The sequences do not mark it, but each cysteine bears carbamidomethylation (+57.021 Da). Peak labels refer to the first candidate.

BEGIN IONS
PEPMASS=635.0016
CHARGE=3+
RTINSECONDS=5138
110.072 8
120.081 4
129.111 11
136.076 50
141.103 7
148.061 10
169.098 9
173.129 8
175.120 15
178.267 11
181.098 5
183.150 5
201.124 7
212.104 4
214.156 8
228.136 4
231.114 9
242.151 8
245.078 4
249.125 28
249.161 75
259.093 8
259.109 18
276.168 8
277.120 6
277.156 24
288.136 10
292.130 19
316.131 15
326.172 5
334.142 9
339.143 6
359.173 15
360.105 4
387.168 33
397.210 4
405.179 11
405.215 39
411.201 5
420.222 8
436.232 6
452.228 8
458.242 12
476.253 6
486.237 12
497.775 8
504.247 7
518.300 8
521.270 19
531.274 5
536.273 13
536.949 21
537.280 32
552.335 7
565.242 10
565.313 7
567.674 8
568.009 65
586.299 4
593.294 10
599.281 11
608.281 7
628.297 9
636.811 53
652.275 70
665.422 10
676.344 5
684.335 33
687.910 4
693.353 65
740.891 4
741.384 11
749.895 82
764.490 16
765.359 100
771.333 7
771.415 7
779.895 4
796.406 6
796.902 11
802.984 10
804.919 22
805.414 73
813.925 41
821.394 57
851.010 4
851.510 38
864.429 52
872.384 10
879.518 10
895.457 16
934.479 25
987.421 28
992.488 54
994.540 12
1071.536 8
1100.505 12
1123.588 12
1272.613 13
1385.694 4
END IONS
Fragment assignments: 175.120 is y1 +R; 276.168 is y2 +T; 420.222 is y4 +GS; 521.270 is y5 +T; 684.335 is y6 +Y; 821.394 is y7 +H; 411.201 is y7^2; 934.479 is y8 +L; 1071.536 is y9 +H; 536.273 is y9^2; 593.294 is y10^2 +N; 1272.613 is y11 +S; 636.811 is y11^2; 1385.694 is y12 +I; 693.353 is y12^2; 749.895 is y13^2 +L; 813.925 is y14^2 +Q; 895.457 is y15^2 +Y; 277.156 is b2 +LY; 405.215 is b3 +Q; 518.300 is b4 +L; 504.247 is y5-17; 628.297 is y11-17^2; 740.891 is y13-18^2; 741.384 is y13-17^2; 804.919 is y14-18^2; 476.253 is b8-18^2; 805.414 is b14-18^2; 249.161 is a2; 173.129 is internal IS-28; 201.124 is internal IS; 214.156 is internal QL-28; 242.151 is internal QL; 292.130 is internal YQ; 339.143 is internal SNH; 452.228 is internal ISNH; 110.072 is immonium H; 136.076 is immonium Y
Hits:
1. LYQLISNHLHYTGSTR [99%]
Modified residues: none
Calculated mass: 1901.9748 Da
Mass error: +4.3 ppm
Intensity explained: 48%
Cleavages seen: 14 of 15
From protein: Glutamate synthase [NADPH] large chain (gltB, Q2K4B4)
Measured neutral mass: 1901.983 Da
Probable co-eluting peptide: EFGAVISCETR (2+, m/z 634.80): 277.120 is b2; 334.142 is b3; 405.179 is b4; 565.242 is y4; 652.275 is y5; 765.359 is y6; 864.429 is y7; 992.488 is y9

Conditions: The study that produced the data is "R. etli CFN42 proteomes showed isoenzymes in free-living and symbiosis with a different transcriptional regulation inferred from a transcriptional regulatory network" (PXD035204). The specimen is from Rhizobium etli CFN 42. Conditions of this sample: strain: CFN42; material: bacteroids from root nodules; setting: symbiosis with Phaseolus vulgaris; time: 18 days post-inoculation. Proteolysis was carried out with trypsin. The spectra come from LTQ, and fragmentation was by HCD.